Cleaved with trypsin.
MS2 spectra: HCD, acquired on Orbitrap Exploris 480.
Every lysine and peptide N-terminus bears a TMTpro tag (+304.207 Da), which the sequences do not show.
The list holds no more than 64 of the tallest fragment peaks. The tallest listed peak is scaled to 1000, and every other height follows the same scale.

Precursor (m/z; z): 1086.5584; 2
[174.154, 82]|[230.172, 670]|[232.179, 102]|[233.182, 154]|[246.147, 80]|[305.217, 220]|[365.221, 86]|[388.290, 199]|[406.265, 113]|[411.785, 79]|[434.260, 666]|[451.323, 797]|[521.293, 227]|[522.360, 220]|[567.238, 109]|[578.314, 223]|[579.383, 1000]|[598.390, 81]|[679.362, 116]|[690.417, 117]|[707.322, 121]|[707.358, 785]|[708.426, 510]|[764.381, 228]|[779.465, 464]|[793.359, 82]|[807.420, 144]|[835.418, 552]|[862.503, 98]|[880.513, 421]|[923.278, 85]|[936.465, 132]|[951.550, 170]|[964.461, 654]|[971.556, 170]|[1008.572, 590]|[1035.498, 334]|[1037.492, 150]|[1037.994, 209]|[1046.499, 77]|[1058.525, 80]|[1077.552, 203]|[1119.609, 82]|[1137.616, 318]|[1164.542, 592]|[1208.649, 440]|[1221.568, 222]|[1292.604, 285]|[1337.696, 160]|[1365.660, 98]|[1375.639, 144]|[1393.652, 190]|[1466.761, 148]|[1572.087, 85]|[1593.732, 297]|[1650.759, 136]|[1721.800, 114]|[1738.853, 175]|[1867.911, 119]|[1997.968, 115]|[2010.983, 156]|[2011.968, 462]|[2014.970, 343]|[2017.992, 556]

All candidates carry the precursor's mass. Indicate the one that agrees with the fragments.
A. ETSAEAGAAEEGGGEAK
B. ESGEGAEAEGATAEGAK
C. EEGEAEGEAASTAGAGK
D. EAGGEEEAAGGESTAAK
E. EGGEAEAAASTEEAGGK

The answer is ESGEGAEAEGATAEGAK, option B. Counting the matched b and y ions gives 8 for A, 27 for B, 6 for C, 6 for D and 4 for E.

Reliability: 99%
Fragment assignments: y3 at 579.383 | y1 at 451.323 | b4 at 707.358 | b1 at 434.260 | b7 at 964.461 | b9 at 1164.542 | y8 at 1008.572 | b6 at 835.418 | y4 at 708.426 | y5 at 779.465 | y10 at 1208.649 | y6 at 880.513 | b8 at 1035.498 | y9 at 1137.616 | b14 at 1593.732 | b11 at 1292.604 | b5 at 764.381 | b2 at 521.293 | b3 at 578.314 | b10 at 1221.568 | whole tag at 305.217 | y2 at 522.360 | precursor-H2O++ at 1077.552 | b12 at 1393.652 | y16 at 1738.853 | y7 at 951.550 | y11 at 1337.696 | b12-H2O at 1375.639 | a6 at 807.420 | b15 at 1650.759 | a7 at 936.465 | y4-H2O at 690.417 | a4 at 679.362 | b16 at 1721.800 | a1 at 406.265 | y6-H2O at 862.503 | a12 at 1365.660 | y9-H2O at 1119.609